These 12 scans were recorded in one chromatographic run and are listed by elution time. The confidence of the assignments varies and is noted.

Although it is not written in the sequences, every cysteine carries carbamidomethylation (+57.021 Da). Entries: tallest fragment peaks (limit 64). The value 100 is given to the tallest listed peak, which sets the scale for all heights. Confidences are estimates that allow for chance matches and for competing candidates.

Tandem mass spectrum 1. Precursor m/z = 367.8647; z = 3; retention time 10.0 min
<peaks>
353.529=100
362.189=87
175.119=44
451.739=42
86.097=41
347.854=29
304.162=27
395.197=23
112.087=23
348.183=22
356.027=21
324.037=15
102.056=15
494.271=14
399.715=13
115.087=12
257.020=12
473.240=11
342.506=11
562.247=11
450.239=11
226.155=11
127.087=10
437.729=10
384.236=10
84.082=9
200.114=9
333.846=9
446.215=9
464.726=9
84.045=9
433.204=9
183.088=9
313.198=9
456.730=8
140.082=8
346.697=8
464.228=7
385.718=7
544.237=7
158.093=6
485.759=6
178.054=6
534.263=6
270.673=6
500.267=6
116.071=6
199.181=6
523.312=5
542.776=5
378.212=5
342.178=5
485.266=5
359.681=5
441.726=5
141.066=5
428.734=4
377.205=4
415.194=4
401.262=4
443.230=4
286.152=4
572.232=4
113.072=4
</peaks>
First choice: (+43.01)-RIAREEER
How sure: fairly high, 90%
Order not shown by the fragments: none
Annotation:
362.189	precursor-NH3^3
175.119	y1
451.739	y7^2
86.097	imm. L/I
304.162	y2
395.197	y6^2
112.087	imm. R-NH3
102.056	imm. E
399.715	b6^2
562.247	y4
384.236	b3
200.114	b1
84.045	imm. E-H2O
433.204	y3
313.198	b2
544.237	y4-H2O
158.093	y1-NH3
270.673	b4^2
523.312	b4-NH3
359.681	y5^2
415.194	y3-H2O
443.230	y7-NH3^2
286.152	y2-H2O

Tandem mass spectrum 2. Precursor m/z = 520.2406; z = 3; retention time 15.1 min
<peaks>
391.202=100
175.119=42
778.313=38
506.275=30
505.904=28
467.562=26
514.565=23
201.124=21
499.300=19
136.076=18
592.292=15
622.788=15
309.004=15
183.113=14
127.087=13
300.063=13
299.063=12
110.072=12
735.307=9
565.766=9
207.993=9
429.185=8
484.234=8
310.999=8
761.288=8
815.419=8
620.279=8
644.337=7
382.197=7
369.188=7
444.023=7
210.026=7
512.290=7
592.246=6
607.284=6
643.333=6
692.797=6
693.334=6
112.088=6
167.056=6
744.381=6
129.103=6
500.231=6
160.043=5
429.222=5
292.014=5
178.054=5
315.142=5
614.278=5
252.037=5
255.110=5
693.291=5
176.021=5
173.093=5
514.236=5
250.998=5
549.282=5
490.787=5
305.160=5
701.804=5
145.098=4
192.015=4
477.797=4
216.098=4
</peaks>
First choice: (+43.01)-DRNYADATYRDR
How sure: medium, 70%
Other contenders: another sequence or form - very low, 30%
Annotation:
391.202	y6^2
175.119	y1
778.313	b6
467.562	y11^3
514.565	precursor-NH3^3
136.076	imm. Y
622.788	y10^2
565.766	y9^2
429.185	b3
484.234	y8^2
761.288	b6-NH3
382.197	y6-H2O^2
592.246	b4
692.797	b11^2
693.334	y5-NH3
112.088	imm. R-NH3
429.222	y3-NH3
315.142	b2
614.278	y10-NH3^2
173.093	int. AT
514.236	precursor-H2O^3
305.160	y4^2
145.098	int. AT-CO

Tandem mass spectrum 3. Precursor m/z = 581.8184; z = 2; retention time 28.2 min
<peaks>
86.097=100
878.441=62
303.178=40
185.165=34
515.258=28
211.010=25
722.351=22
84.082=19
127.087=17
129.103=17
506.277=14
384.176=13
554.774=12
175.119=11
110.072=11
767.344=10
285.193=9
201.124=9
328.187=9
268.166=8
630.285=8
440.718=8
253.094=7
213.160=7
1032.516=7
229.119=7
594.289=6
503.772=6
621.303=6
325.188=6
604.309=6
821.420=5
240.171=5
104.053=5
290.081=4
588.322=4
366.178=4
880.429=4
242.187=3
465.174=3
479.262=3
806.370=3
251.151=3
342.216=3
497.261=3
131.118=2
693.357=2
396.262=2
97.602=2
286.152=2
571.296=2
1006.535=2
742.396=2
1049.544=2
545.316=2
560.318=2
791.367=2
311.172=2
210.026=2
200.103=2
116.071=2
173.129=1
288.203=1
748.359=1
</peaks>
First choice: (+43.01)-IKGVTDSMIR
How sure: low, 50%
Other contenders: IK(+43.01)GVTDSMIR - very low, 35%; another sequence or form - very low, 15%
Annotation (first sequence):
86.097	imm. L/I
878.441	y8
722.351	y6
84.082	imm. K-NH3
129.103	a1
506.277	y4
175.119	y1
285.193	b2
201.124	int. VT
268.166	b2-NH3
503.772	y9^2
621.303	y5
325.188	b3-NH3
821.420	y7
104.053	imm. M
342.216	b3
1006.535	y9
173.129	int. VT-CO
288.203	y2

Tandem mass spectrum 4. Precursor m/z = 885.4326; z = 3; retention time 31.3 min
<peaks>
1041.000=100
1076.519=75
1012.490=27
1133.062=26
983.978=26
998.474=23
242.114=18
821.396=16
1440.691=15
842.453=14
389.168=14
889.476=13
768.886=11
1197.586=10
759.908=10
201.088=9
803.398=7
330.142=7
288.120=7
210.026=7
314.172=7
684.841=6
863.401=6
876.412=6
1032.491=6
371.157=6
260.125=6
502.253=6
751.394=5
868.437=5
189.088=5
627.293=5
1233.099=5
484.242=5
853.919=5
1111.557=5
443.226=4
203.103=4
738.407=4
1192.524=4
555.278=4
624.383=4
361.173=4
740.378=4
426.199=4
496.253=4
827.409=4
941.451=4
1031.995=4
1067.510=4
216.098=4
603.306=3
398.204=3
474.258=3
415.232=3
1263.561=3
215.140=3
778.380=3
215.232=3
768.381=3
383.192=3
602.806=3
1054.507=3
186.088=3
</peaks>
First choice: TSAELAGGPYTGTGTREDLGQTVTDR selected as M+1
How sure: fairly high, 90%
Order not shown by the fragments: T1-S2, P9-Y10, G12-D18, L19-Q21, T22-R26
Annotation:
1041.000	y20^2
1076.519	y21^2
1012.490	y19^2
1133.062	y22^2
983.978	y18^2
242.114	b3-H2O
389.168	b4
889.476	y8
1197.586	y23^2
201.088	int. AE
803.398	y15^2
288.120	int. SAE
314.172	int. AEL
1032.491	y20-NH3^2
371.157	b4-H2O
260.125	b3
502.253	b5
189.088	b2
1233.099	y24^2
484.242	b5-H2O
853.919	y16^2
555.278	b6-H2O
361.173	a4
1031.995	b21^2
1067.510	y21-H2O^2
216.098	int. GTG
474.258	a5
186.088	int. GQ

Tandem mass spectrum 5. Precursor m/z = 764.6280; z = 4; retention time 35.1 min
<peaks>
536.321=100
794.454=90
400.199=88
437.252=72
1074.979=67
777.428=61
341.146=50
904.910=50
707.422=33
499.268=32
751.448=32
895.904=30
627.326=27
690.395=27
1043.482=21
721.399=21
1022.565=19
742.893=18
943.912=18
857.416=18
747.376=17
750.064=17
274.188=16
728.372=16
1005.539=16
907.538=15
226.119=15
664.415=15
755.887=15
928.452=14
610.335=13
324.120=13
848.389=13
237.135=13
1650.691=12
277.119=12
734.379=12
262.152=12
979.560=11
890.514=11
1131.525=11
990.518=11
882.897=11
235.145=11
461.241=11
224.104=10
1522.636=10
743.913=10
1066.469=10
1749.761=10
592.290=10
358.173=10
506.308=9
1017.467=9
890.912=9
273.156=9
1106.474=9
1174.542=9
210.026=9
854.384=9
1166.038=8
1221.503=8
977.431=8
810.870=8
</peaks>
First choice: VYHVQTEADEEYRSTPQDLSK(+43.01)VYVR
How sure: fairly high, 90%
Order not shown by the fragments: V1-H3, E10-R13, P16-Q17, V24-R25
Annotation:
536.321	y4
794.454	y6
400.199	b3
437.252	y3
1074.979	b18^2
777.428	y6-NH3
341.146	int. PQD
904.910	b15^2
707.422	y5
499.268	b4
895.904	b15-H2O^2
627.326	b5
690.395	y5-NH3
1043.482	b9
1022.565	y8
857.416	b7
274.188	y2
728.372	b6
1005.539	y8-NH3
907.538	y7
226.119	int. PQ
928.452	b8
237.135	int. HV
890.514	y7-NH3
1131.525	b19^2
235.145	a2
1066.469	b18-NH3^2
1017.467	b17^2
854.384	b14^2
1166.038	b20-H2O^2
810.870	b13^2

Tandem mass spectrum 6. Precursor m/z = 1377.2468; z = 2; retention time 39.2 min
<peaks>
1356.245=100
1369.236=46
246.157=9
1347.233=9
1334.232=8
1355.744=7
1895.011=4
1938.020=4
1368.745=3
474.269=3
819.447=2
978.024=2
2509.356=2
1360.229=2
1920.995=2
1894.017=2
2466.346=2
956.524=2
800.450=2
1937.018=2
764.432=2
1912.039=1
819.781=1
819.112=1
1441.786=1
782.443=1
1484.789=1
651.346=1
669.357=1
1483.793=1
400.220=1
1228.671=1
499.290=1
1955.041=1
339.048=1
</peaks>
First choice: TIGQVSTIPQEVPATSK(+43.01)TRLEVEAR
How sure: very low, 35%
Other contenders: another sequence or form - medium, 65%
Annotation:
246.157	y2
1368.745	precursor-NH3^2
474.269	y4
956.524	y8-NH3
800.450	b8
1937.018	y17-NH3
782.443	b8-H2O
1484.789	y13-NH3+i
669.357	b7-H2O
1483.793	y13-NH3
400.220	b4
499.290	b5

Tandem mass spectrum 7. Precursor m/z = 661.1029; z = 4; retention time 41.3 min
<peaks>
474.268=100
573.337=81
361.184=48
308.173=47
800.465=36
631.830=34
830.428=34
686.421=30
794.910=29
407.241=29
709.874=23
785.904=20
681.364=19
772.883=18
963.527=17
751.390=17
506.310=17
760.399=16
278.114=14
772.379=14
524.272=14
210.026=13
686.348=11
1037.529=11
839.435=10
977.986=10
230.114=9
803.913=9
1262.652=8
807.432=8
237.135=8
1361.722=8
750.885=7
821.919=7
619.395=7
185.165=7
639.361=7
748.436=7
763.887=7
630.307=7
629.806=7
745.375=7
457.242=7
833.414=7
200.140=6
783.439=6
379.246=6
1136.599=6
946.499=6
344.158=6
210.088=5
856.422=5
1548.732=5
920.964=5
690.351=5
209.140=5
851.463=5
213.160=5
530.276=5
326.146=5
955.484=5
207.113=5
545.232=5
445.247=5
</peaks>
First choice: VAHVVLEGRGDEVGTSAYNLVLGER selected as M+1
How sure: high, 99%
Order not shown by the fragments: V1-H3, G8-E12, G23-R25
Annotation:
474.268	y4
573.337	y5
361.184	y3
308.173	b3
800.465	y7
631.830	b12^2
830.428	b17-H2O^2
686.421	y6
794.910	b16-H2O^2
407.241	b4
709.874	b14^2
681.364	b13^2
963.527	y8
751.390	b15-H2O^2
506.310	b5
760.399	b15^2
278.114	int. YN
839.435	b17^2
977.986	b19^2
803.913	b16^2
1262.652	b12
237.135	int. HV
1361.722	b13
619.395	b6
185.165	int. VL-CO
748.436	b7
457.242	y4-NH3
783.439	y7-NH3
379.246	a4
946.499	y8-NH3
344.158	y3-NH3
920.964	b18^2
209.140	int. HV-CO
213.160	int. VL

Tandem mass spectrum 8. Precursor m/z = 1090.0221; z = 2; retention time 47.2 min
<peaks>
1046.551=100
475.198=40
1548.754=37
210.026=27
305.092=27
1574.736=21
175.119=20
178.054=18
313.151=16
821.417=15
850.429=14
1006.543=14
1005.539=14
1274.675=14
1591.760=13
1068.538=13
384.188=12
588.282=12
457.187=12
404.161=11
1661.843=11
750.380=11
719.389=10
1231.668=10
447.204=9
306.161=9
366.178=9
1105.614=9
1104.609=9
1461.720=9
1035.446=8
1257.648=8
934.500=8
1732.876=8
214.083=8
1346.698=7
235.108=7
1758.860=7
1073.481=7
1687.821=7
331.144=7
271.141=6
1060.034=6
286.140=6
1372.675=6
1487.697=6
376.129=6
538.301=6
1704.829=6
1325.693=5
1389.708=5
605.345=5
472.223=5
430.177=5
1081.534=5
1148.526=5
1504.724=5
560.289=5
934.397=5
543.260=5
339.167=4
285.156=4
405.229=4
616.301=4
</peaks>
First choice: SGCVAISDDGK(+43.01)PVMNSLVMR
How sure: fairly high, 90%
Order not shown by the fragments: S1-C3, G10-K11, P12-V13, S16-L17
Annotation:
1046.551	y9
475.198	b5
305.092	b3
1574.736	y14-NH3
175.119	y1
850.429	y7
1274.675	y11
1591.760	y14
588.282	b6
457.187	b5-H2O
404.161	b4
719.389	y6
447.204	a5
306.161	y2
1257.648	y11-NH3
1758.860	y16-NH3
1687.821	y15-NH3
331.144	int. CVA
1372.675	y12-NH3
1487.697	y13-NH3
1389.708	y12
605.345	y5
1504.724	y13
560.289	a6
405.229	y3

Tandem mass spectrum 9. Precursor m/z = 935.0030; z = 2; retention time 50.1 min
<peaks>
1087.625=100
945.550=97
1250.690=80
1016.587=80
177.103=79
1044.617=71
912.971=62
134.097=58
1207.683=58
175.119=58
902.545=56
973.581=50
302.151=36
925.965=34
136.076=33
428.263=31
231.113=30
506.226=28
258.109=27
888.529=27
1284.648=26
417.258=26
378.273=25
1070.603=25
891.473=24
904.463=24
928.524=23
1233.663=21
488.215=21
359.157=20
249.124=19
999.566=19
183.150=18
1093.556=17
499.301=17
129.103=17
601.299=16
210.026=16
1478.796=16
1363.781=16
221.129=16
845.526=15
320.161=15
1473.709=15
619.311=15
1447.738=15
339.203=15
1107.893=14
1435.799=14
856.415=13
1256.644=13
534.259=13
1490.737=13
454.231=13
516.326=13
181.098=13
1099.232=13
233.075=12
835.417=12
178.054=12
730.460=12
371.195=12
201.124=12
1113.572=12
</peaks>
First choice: FTAADLYAAGGTTLVAK(+43.01)R
How sure: fairly high, 90%
Order not shown by the fragments: F1-T2, G11-T12, T13-L14, A16-K17
Annotation:
1087.625	y11
945.550	y9
1250.690	y12
1016.587	y10
175.119	y1
302.151	b3-H2O
136.076	imm. Y
231.113	b2-H2O
506.226	b5
258.109	int. AAD
888.529	y8
417.258	y3
1070.603	y11-NH3
928.524	y9-NH3
1233.663	y12-NH3
488.215	b5-H2O
359.157	int. TAAD
249.124	b2
999.566	y10-NH3
499.301	y4-NH3
601.299	b6-H2O
1478.796	y14
1363.781	y13
221.129	a2
320.161	b3
619.311	b6
516.326	y4
730.460	y6
371.195	int. AADL

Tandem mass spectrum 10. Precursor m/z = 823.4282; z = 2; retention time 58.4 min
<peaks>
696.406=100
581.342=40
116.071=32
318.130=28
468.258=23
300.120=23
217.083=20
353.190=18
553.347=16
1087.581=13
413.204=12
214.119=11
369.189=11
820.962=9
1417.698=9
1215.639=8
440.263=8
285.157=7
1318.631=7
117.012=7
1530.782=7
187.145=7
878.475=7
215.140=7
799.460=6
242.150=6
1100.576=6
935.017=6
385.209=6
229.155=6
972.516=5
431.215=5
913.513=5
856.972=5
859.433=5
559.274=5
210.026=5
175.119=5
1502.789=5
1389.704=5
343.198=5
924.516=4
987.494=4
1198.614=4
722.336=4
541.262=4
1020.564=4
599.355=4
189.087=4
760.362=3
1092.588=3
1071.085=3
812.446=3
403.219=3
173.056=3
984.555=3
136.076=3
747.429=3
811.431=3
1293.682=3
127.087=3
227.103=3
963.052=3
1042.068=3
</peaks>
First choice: TDTLQYLDPRDVIP
How sure: high, 99%
Order not shown by the fragments: T1-D2, R10-D11
Annotation:
696.406	y6
581.342	y5-H2O
116.071	y1
318.130	b3
468.258	int. PRDV
300.120	b3-H2O
217.083	b2
1087.581	y9
413.204	b4-H2O
369.189	int. DPR
1417.698	b12
1215.639	y10
1318.631	b11
1530.782	b13
187.145	int. TL-CO
215.140	int. TL
242.150	int. LQ
229.155	y2
431.215	b4
559.274	b5
1502.789	a13
1389.704	a12
343.198	int. TLQ
924.516	y8
1198.614	y10-NH3
722.336	b6
541.262	b5-H2O
599.355	y5
189.087	a2
403.219	a4
136.076	imm. Y
811.431	y7

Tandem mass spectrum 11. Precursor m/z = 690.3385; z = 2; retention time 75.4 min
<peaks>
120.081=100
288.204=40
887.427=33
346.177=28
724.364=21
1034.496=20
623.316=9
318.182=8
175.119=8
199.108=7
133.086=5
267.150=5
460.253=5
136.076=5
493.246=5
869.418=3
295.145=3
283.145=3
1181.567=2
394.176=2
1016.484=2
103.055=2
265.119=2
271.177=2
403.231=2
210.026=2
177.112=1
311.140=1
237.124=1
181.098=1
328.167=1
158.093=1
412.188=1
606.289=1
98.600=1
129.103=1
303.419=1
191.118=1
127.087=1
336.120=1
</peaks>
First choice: (+27.99)-VAFFYTYGDLR
How sure: fairly high, 90%
Order not shown by the fragments: V1-A2
Annotation:
120.081	imm. F
288.204	y2
887.427	y7
346.177	b3
724.364	y6
1034.496	y8
623.316	y5
318.182	a3
175.119	y1
199.108	b2
267.150	int. FF-CO
460.253	y4
136.076	imm. Y
493.246	b4
869.418	y7-H2O
295.145	int. FF
283.145	int. FY-CO
1181.567	y9
394.176	int. FYT-H2O
1016.484	y8-H2O
265.119	int. YT
271.177	y2-NH3
403.231	y3
311.140	int. FY
237.124	int. YT-CO
181.098	b2-H2O
328.167	b3-H2O
158.093	y1-NH3
412.188	int. FYT
606.289	y5-NH3
336.120	int. YGD

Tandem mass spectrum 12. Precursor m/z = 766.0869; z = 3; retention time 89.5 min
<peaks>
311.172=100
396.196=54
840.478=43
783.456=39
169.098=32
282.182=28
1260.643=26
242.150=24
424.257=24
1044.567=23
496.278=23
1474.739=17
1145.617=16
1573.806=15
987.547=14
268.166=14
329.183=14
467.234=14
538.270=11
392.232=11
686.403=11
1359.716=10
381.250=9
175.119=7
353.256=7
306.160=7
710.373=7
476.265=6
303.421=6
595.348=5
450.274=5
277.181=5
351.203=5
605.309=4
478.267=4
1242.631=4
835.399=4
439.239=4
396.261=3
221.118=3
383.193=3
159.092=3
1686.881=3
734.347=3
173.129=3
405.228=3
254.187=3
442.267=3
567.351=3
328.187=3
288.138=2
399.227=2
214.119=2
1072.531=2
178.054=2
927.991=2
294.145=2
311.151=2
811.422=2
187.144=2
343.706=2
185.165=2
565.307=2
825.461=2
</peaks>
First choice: (+43.01)-VVSIPAIVDVDTGFGPPLAVMR
How sure: fairly high, 85%
Other contenders: another sequence or form - very low, 15%
Order not shown by the fragments: V1-V2, P5-A6, P17-L18
Annotation:
311.172	b3-H2O
840.478	y8
783.456	y7
169.098	int. PA
282.182	int. IPA
1260.643	y12
242.150	b2
424.257	b4-H2O
1044.567	y10
496.278	int. PAIVD
1474.739	y14
1145.617	y11
1573.806	y15
987.547	y9
329.183	b3
392.232	y7^2
686.403	y6
1359.716	y13
381.250	int. PAIV
175.119	y1
306.160	y2
476.265	y4
595.348	int. PAIVDV
1242.631	y12-H2O
1686.881	y16
405.228	y3
442.267	b4
328.187	int. IVD
399.227	int. AIVD
927.991	y18^2
343.706	y6^2

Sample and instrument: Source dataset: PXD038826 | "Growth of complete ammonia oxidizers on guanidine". The specimen is from Candidatus Nitrospira inopinata. Digestion protease: trypsin. Fragmentation: HCD; instrument: Q Exactive HF.